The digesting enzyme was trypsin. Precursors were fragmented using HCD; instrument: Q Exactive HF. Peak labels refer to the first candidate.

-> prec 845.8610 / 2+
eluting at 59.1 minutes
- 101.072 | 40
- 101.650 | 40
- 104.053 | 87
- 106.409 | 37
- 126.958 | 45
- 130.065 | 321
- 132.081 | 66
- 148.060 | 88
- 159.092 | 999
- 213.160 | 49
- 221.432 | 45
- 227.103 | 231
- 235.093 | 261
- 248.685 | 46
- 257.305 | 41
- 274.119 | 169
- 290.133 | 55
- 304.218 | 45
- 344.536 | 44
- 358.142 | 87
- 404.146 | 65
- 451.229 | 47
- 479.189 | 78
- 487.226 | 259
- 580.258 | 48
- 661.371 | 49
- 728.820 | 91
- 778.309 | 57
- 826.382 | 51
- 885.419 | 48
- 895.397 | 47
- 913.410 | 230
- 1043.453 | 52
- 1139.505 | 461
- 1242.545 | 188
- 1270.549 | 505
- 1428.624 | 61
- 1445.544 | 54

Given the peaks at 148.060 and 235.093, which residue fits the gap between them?
Difference 87.033, in line with serine (S) (residue mass 87.032).

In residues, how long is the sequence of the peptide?
15 residues.

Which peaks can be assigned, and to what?
- 104.053: immonium M
- 148.060: y1
- 159.092: immonium W
- 227.103: int PE
- 235.093: y2
- 274.119: int WS
- 358.142: int PEM
- 487.226: b4
- 728.820: b13++
- 778.309: y6
- 826.382: b8
- 885.419: a9
- 895.397: b9-H2O
- 913.410: b9
- 1139.505: b11
- 1270.549: b12

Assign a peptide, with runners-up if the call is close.
* DNTRPGANSPEMWSE (prob. 0.99)